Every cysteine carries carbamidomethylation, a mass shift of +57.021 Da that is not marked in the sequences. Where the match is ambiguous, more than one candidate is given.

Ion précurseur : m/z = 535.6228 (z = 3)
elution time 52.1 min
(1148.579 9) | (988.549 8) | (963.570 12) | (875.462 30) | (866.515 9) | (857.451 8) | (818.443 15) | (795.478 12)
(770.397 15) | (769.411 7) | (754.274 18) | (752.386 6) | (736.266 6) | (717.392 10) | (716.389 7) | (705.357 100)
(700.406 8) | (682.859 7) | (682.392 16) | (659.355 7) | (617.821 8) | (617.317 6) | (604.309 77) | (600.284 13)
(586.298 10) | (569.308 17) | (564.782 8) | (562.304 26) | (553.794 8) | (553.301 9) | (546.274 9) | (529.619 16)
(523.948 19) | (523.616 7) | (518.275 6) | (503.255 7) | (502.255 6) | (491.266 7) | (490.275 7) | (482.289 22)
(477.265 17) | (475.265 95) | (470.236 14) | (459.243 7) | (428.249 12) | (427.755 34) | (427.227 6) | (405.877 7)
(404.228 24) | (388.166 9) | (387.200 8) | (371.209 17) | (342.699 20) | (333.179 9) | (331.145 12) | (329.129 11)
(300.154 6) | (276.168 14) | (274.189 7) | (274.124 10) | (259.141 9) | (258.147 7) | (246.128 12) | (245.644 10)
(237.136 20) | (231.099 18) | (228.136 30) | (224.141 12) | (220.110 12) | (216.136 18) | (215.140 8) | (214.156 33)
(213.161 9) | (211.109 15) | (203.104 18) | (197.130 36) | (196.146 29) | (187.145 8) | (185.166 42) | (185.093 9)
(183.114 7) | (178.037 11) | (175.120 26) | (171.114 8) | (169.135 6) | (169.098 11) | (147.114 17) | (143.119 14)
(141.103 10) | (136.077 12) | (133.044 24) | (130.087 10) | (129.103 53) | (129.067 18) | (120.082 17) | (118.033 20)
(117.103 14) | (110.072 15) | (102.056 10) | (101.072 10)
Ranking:
1. QISKCLGLTEAQTR, confident, 99%
Chemical formula: C66H117N21O23S; Theoretical neutral mass: 1603.8352 Da; Precursor error: +7.1 ppm; Observed mass: 1603.847 Da
Fragment matches: 175.120 y1, 276.168 y2, 404.228 y3, 475.265 y4, 604.309 y5, 705.357 y6, 818.443 y7, 875.462 y8, 988.549 y9, 1148.579 y10, 617.317 b5, 259.141 y2-NH3, 387.200 y3-NH3, 586.298 y5-H2O, 857.451 y8-H2O, 224.141 b2-H2O, 600.284 b5-NH3, 300.154 b5-H2O++, 769.411 b7-H2O, 770.397 b7-NH3, 101.072 a1, 214.156 a2, 529.619 precursor-H2O+++, 331.145 int CLG, 459.243 int KCLG, 102.056 imm(E), 133.044 imm(C(cam))

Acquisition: Source species: Homo sapiens. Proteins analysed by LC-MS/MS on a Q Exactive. Sample details: method: Q Exactive, LC-MS/MS. Protease used: trypsin. Fragmentation mode: HCD.